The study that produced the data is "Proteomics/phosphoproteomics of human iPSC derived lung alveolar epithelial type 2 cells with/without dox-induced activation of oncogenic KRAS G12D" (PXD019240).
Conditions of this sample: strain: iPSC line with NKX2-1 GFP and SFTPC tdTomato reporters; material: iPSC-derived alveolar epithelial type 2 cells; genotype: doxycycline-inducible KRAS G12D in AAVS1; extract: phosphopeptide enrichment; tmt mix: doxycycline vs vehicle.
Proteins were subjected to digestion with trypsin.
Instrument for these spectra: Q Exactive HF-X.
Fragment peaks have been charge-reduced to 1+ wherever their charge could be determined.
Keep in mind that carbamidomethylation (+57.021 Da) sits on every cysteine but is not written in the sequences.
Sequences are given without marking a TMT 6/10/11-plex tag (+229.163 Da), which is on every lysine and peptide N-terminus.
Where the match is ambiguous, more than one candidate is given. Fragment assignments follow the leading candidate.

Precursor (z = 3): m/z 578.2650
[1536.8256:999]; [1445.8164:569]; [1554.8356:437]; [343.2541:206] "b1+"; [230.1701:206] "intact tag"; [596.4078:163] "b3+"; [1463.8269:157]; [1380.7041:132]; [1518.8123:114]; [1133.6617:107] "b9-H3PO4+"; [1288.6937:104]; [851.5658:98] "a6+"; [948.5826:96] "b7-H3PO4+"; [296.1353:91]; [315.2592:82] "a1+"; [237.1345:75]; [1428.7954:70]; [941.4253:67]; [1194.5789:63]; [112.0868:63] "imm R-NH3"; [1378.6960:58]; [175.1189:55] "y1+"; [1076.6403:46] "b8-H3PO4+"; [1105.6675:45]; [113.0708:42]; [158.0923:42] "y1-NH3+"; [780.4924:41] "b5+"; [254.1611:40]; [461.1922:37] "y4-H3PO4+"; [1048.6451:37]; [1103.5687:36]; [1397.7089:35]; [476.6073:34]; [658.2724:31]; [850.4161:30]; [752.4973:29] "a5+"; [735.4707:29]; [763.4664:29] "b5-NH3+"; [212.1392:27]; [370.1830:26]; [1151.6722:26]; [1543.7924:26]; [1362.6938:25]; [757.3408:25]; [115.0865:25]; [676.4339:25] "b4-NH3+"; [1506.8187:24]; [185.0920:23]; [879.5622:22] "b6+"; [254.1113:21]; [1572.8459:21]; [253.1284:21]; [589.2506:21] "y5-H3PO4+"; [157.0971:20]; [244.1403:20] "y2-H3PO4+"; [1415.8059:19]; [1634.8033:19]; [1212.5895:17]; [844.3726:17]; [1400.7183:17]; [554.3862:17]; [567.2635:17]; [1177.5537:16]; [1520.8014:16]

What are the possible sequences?
IPRPSVS(+79.97)QGCS(+79.97)R
ID confidence: almost certain

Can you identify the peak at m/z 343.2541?
The ion at m/z 343.2541 is b1+, corresponding to the first residue (I), charge 1+.

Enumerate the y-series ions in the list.
y1.

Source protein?
CLIP-associating protein 2 (CLASP2, O75122), residues 519 to 530.